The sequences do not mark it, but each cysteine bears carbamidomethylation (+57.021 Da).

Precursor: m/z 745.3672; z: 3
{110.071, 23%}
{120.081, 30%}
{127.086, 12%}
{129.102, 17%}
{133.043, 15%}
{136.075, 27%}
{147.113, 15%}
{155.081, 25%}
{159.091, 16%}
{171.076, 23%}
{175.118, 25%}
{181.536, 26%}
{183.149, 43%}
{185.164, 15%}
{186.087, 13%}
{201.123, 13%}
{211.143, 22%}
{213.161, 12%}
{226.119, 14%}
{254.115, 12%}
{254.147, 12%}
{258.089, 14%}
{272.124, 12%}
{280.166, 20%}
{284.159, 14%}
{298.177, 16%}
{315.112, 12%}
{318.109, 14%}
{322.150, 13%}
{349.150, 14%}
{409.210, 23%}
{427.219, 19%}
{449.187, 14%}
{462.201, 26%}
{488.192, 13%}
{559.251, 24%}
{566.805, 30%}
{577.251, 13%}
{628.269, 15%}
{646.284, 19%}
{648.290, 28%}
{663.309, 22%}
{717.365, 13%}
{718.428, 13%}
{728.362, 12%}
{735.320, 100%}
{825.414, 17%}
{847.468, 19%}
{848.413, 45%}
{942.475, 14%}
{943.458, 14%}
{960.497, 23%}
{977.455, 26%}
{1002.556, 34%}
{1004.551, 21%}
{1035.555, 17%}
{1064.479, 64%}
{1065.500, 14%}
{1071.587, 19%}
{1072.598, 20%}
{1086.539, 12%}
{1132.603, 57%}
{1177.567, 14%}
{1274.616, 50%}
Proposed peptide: QGYNLSPSIPLSEISAQCNR
ID confidence: 99%
Elemental formula: C94H152N28O33S | Error: +0.0 ppm | Bond coverage: 13 of 19 | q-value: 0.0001 | Protein match: Coagulation factor XIII B chain (F13b, Q07968) | Residues: 489-508 | Taxon: Mus musculus | Residues whose order the peaks leave open: Q1-G2, N4-S6, P7-I9, C18-N19
Ions assigned: [(133.043, "immonium C(cam)"), (136.075, "immonium Y"), (175.118, "y1+"), (186.087, "b2+"), (254.115, "int(SPS-H2O)"), (272.124, "int(SPS)"), (280.166, "int(LSP-H2O)"), (298.177, "int(LSP)"), (349.150, "b3+"), (427.219, "int(PLSE)"), (449.187, "y3+"), (559.251, "b5-NH3+"), (577.251, "y4+"), (646.284, "b6-NH3+"), (648.290, "y5+"), (663.309, "b6+"), (735.320, "y6+"), (848.413, "y7+"), (942.475, "b9-H2O+"), (977.455, "y8+"), (1064.479, "y9+"), (1177.567, "y10+"), (1274.616, "y11+")]

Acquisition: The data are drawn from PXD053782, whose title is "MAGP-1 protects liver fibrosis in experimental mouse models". Organism: Mus musculus. The sample: material: liver extracellular matrix scaffold; genotype: wild type (Mfap2+/+ littermate); treatment: carbon tetrachloride (CCl4) injection; time: 8 weeks of CCl4; extract: decellularized insoluble matrix, in-solution digest. The proteins had been digested by trypsin. Spectra from LTQ Orbitrap Elite, fragmentation method HCD.